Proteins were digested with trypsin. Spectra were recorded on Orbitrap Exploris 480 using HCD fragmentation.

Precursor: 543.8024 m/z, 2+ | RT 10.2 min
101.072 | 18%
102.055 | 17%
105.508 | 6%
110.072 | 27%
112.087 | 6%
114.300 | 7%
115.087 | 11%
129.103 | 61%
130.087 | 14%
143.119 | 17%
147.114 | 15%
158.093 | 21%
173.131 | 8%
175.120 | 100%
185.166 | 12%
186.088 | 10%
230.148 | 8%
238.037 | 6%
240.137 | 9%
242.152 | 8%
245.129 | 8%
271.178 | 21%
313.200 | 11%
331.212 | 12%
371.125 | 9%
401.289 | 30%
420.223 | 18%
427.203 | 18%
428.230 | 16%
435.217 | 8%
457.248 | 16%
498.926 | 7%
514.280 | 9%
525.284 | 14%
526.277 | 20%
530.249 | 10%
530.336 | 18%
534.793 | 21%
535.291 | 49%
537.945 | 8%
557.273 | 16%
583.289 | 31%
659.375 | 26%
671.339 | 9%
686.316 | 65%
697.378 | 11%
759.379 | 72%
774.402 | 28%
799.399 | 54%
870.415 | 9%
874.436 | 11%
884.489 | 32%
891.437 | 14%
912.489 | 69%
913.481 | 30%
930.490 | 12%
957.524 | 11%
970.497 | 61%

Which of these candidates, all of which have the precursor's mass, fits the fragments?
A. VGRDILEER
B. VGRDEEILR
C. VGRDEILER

Choice B (VGRDEEILR).

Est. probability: 99%
Annotation: {"175.120": "y1", "401.289": "y3", "530.336": "y4", "659.375": "y5", "774.402": "y6", "313.200": "b3", "428.230": "b4", "557.273": "b5", "686.316": "b6", "799.399": "b7", "912.489": "b8", "158.093": "y1-NH3", "271.178": "y2-NH3", "913.481": "y7-NH3", "457.248": "y7-NH3^2+", "970.497": "y8-NH3", "129.103": "a2", "884.489": "a8", "534.793": "parent-H2O^2+", "535.291": "parent-NH3^2+", "102.055": "E immonium", "112.087": "R-NH3 immonium"}